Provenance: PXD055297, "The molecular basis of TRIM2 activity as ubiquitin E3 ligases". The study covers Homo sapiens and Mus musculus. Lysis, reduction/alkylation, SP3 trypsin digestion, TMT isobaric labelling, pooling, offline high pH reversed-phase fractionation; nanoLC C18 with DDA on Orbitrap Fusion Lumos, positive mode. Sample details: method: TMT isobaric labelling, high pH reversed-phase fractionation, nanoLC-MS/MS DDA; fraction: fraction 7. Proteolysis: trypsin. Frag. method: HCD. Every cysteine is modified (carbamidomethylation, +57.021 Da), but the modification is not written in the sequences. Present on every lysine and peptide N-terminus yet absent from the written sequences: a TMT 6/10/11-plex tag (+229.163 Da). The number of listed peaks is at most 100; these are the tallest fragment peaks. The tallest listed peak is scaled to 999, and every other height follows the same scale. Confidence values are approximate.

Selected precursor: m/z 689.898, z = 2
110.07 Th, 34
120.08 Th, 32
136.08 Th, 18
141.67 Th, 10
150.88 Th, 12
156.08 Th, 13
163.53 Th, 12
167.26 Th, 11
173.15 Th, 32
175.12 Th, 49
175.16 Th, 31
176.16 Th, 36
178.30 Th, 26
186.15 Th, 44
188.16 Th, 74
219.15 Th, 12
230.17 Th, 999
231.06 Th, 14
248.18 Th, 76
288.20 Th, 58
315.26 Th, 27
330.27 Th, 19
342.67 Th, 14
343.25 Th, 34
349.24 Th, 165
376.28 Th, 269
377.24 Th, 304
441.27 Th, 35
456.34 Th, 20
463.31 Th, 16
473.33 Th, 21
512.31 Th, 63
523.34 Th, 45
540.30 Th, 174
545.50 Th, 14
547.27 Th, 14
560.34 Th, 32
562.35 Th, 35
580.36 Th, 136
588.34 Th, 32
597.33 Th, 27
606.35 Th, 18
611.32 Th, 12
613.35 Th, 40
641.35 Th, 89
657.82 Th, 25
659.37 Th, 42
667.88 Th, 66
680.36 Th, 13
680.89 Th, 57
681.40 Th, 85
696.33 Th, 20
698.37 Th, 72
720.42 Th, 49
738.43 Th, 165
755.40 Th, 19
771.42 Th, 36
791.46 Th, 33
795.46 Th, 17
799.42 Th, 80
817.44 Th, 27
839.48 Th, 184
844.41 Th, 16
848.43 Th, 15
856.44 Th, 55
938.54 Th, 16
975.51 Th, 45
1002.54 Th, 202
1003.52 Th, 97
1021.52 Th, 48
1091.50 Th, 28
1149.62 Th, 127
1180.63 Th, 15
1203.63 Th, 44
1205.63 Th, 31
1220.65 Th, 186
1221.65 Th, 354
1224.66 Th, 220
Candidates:
1. FYTGTGFK (confidence 85%)
2. other (confidence 15%)
Modified residues: only the fixed ones
Formula: C61[13C]8H101N11[15N]2O16
Order taken from the database: none
Assignments:
230.17	whole tag
377.24	b1
376.28	y1
1002.54	y7
839.48	y6
540.30	b2
349.24	a1
738.43	y5
580.36	y3
641.35	b3
799.42	b5
698.37	b4
512.31	a2
680.89	precursor-H2O²⁺
856.44	b6
720.42	y5-H2O
523.34	y2
613.35	a3
771.42	a5
120.08	F immonium
136.08	Y immonium
680.36	b4-H2O
Another precursor seems to contribute: PNFAGTWK (2+), giving b2 441.27, y2 562.35, b3 588.34, b4 659.37, y5 791.46, b6 817.44, b7 1003.52